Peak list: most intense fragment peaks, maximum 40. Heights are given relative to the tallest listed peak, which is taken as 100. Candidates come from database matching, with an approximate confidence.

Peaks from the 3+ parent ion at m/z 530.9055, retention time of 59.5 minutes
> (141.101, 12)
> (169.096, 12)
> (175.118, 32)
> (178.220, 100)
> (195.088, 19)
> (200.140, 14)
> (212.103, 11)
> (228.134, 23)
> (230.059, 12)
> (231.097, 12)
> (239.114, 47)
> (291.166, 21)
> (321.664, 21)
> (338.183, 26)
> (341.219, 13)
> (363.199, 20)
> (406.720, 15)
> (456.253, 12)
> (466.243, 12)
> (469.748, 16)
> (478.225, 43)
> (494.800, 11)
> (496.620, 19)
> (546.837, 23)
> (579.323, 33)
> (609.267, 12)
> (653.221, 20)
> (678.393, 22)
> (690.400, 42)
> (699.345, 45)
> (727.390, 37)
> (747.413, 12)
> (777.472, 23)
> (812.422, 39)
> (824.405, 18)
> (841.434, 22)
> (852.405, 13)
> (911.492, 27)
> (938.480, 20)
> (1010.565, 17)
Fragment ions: 175.118 y1 +R, 338.183 y2 +Y, 727.390 y4 +FK(gg), 841.434 y5 +N, 938.480 y6 +P, 469.748 y6 2+, 653.221 b5, 824.405 y5-NH3
Putative IDs:
  C(cam)DTEFPNFK(gg)YR	99%
Error: +0.9 ppm | Organism: Homo sapiens | Observed mass: 1589.695 Da | Residues the ladder does not order: C1-F5, F8-K9

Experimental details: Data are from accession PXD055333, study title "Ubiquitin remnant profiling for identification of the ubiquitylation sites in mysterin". The sample originates from Homo sapiens. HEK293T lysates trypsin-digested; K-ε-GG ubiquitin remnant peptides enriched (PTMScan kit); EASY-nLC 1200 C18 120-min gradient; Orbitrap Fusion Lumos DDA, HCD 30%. Experimental condition: strain: HEK293T; material: cells; genotype: mysterin RING finger and ATPase mutant (H4014N/K2426A/K2775A) overexpression; extract: K-ε-GG ubiquitin remnant peptide enrichment. Proteins were cut into peptides with trypsin. The spectra come from Orbitrap Fusion Lumos, and fragmentation was by HCD.